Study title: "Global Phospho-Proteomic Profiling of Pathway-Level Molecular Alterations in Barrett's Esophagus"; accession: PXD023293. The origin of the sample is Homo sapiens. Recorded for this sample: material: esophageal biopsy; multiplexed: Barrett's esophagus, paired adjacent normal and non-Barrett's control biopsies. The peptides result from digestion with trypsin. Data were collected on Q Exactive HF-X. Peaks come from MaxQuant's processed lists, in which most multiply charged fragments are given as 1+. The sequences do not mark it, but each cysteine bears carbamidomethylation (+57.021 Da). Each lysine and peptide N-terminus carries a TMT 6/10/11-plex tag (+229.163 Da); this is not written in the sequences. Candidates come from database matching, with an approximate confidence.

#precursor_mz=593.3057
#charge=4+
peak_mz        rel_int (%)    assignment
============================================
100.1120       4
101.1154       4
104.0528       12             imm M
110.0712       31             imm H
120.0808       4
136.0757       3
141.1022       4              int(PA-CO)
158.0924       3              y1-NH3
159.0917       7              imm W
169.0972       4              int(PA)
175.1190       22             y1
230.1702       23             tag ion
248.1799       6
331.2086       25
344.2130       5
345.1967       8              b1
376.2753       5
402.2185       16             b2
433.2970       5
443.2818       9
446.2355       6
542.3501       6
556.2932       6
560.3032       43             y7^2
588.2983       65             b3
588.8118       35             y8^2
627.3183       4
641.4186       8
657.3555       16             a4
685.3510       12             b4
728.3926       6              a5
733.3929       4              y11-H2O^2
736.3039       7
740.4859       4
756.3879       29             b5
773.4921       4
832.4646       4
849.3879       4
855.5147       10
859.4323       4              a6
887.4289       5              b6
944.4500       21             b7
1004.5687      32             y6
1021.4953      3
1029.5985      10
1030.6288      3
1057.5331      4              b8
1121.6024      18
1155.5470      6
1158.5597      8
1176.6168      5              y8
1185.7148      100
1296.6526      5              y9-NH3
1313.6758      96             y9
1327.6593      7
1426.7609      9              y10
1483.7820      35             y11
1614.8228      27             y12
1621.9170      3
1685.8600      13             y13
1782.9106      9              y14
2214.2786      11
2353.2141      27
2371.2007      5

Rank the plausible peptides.
#1 DGWPAMGIHGDKSQQER | 0.99

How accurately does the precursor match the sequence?
theoretical_mz=593.3061; error=-0.6 ppm.

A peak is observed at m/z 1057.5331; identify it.
The signal at m/z 1057.5331 is annotated b8: the first 8 residues (DGWPAMGI), charge 1+.

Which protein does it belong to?
Probable ATP-dependent RNA helicase DDX5 (DDX5, P17844), residues 364 to 380.

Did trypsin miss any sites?
Yes: after K12 (1 in all).